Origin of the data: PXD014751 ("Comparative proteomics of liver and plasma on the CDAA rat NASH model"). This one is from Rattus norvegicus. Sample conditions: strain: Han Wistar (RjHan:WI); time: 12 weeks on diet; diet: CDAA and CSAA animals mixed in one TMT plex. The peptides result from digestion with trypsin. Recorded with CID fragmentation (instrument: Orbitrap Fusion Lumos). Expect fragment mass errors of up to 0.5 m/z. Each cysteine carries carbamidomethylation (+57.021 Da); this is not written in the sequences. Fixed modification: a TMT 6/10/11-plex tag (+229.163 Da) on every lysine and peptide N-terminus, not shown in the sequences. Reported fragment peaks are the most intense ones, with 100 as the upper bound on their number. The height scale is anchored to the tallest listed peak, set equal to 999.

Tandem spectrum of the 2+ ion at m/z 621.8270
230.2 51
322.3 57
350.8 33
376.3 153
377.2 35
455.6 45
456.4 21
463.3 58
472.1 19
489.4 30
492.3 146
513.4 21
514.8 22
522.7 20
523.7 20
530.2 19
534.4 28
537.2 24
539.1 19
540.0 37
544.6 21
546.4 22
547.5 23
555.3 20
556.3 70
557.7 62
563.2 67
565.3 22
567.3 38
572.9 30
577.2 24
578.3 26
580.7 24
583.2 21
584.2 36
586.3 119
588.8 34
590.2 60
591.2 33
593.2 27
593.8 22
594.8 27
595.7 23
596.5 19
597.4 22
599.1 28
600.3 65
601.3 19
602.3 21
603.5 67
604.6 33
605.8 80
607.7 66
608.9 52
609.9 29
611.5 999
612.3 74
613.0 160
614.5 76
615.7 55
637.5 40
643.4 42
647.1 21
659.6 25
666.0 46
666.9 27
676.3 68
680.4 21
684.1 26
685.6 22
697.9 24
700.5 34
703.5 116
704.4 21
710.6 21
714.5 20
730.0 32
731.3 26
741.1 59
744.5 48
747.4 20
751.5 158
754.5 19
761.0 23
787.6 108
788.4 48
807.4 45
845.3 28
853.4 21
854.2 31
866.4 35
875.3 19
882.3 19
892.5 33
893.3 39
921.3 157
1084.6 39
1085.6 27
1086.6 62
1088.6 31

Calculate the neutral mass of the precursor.
1241.639 Da, from (m/z − 1.00728) × 2.

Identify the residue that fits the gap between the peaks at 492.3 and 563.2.
The spacing comes out at 70.9. That corresponds to alanine (A), residue mass 71.0.

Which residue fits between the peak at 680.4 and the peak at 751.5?
The two peaks differ by 71.1; this matches alanine (A), residue mass 71.0.

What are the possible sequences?
FDAIMNFR
Certainty: secure
Could also be: none close

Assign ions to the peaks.
y2 at 322.3, y6^2+ at 376.3, b2 at 492.3, b3 at 563.2, y4 at 567.3, prec-H2O^2+ at 613.0, b4 at 676.3, y5 at 680.4, y6 at 751.5, b5 at 807.4, y7 at 866.4, b6 at 921.3

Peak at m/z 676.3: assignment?
The signal at m/z 676.3 corresponds to b4, namely the first 4 residues (FDAI), charge 1+.